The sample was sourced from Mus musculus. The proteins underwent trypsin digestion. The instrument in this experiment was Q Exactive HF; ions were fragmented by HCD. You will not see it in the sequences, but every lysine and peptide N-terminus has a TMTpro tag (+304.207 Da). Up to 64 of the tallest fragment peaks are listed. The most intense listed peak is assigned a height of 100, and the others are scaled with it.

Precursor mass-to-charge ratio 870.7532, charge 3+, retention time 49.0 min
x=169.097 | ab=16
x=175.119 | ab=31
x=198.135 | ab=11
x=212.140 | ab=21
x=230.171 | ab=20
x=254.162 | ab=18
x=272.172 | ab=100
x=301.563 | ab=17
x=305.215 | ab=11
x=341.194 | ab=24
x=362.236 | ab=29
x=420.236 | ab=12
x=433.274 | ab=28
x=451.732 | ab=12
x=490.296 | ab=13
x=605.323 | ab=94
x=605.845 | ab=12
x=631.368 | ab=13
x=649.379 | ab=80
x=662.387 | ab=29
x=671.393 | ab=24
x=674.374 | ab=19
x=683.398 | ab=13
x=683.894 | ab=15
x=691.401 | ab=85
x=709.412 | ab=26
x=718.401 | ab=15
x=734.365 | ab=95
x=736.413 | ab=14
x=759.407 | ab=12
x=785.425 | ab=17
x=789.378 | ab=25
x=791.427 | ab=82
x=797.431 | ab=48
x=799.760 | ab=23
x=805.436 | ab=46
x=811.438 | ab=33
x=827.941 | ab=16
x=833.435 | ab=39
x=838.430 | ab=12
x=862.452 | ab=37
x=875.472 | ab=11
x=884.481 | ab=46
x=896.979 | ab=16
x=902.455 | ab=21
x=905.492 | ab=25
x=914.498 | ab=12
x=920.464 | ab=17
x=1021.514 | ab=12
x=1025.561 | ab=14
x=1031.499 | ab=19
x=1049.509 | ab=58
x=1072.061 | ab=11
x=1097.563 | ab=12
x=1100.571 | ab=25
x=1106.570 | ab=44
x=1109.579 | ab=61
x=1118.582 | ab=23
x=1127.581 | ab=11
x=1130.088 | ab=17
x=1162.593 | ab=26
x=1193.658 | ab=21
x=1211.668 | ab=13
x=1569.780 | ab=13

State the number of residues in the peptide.
It contains 21 residues.

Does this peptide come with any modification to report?
Yes, it carries phosphorylation on S15 and phosphorylation on S19.

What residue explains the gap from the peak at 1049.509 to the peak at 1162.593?
The interval measures 113.084 and matches leucine or isoleucine (L/I), residue mass 113.084.

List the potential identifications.
GAGDEVSELPAPARS[Phospho]PPRS[Phospho]PR (firm)

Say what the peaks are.
y2 at 272.172, b5 at 734.365, b4 at 605.323, y6-H3PO4 at 691.401, b8 at 1049.509, a6 at 805.436, b6 at 833.435, b15-H3PO4²⁺ at 862.452, y1 at 175.119, b1 at 362.236, b2 at 433.274, b9 at 1162.593, y6 at 789.378, y3-H3PO4 at 341.194, b7-H2O at 902.455, b8-H2O at 1031.499, y2-H2O at 254.162, b7 at 920.464, b14²⁺ at 827.941, PA internal at 169.097, b3 at 490.296, a8 at 1021.514, cleaved tag at 305.215

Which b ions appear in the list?
b1, b2, b3, b4, b5, b6, b7, b8, b9 and b14.

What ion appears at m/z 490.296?
The peak at m/z 490.296 is b3: the first 3 residues (GAG), charge 1+.

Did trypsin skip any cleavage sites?
2 altogether: after R14 and R18.

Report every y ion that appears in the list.
y1, y2 and y6.